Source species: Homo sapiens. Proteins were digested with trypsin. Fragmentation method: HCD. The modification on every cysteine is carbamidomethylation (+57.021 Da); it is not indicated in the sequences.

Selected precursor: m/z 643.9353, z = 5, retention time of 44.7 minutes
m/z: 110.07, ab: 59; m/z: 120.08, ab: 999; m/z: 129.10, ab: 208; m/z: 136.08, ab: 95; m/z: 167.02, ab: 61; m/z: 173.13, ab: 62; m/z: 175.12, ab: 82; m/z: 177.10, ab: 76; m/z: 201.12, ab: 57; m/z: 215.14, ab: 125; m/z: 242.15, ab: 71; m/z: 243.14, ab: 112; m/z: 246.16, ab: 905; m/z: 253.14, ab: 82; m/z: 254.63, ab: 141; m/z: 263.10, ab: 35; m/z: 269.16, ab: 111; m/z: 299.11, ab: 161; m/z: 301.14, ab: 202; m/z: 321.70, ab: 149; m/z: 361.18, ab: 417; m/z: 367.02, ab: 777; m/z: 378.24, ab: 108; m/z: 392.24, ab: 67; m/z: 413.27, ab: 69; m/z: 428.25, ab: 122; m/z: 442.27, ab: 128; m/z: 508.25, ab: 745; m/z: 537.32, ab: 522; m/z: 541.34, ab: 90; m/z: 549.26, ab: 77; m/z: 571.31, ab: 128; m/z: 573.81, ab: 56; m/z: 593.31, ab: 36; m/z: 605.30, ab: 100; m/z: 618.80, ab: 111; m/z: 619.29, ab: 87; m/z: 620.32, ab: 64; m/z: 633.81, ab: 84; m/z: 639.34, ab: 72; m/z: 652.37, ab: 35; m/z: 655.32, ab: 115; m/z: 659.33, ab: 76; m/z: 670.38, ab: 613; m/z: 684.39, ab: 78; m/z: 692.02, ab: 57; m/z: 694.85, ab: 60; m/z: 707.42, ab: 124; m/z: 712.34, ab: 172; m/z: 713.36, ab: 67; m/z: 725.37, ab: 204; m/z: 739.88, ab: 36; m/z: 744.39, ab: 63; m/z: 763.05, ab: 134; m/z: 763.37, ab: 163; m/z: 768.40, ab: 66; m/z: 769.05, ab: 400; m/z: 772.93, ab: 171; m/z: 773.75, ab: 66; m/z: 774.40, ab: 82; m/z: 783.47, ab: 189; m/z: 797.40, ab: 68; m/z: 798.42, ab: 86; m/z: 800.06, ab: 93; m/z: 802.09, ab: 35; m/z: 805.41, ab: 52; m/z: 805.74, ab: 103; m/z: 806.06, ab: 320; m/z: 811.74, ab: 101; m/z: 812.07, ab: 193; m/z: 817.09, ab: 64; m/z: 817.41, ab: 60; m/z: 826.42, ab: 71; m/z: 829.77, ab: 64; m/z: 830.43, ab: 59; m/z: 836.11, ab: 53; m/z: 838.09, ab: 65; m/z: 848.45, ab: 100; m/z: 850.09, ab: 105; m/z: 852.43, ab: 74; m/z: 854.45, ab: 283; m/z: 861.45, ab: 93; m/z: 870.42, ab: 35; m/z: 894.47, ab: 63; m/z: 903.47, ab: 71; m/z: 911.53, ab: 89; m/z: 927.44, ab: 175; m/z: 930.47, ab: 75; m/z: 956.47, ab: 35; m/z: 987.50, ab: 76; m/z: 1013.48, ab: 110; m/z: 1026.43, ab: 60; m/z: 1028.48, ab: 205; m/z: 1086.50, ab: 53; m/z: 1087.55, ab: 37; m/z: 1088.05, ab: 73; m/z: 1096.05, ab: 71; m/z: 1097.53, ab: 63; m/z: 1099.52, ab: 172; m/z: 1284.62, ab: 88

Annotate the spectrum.
y(1): 175.12
y(2): 246.16
y(3): 361.18
y(4): 508.25
y(4)(2+): 254.63
y(5): 655.32
y(6): 712.34
y(8): 870.42
y(9): 927.44
y(10): 1028.48
y(11): 1099.52
y(12)(2+): 618.80
y(16)(2+): 861.45
y(17)(3+): 620.32
y(18)(2+): 987.50
y(20)(2+): 1087.55
y(20)(3+): 725.37
y(21)(3+): 769.05
y(22)(3+): 811.74
b(2): 243.14
b(4): 442.27
b(5): 571.31
b(6): 670.38
b(7): 783.47
b(7)(2+): 392.24
b(8): 911.53
b(24)(3+): 854.45
b(25)(3+): 903.47
y(16)-H2O(2+): 852.43
b(6)-H2O: 652.37
a(2): 215.14
internal-TV-CO: 173.13
internal-TV: 201.12
internal-LQ: 242.15
internal-FD: 263.10
internal-KAEV: 428.25
Imm-H: 110.07
Imm-F: 120.08
y(22)(3+) iso1: 812.07
y(20)(2+) iso1: 1088.05

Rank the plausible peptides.
LEKAEVLQMTVDHLKMLHATGGTGFFDAR (99%)

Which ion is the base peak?
m/z 120.08, ion Imm-F, the immonium ion of phenylalanine.

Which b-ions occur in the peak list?
b2, b4, b5, b6, b7, b8, b24 and b25.

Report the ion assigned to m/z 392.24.
It is b(7)(2+) at m/z 392.24: the first 7 residues (LEKAEVL), charge 2+.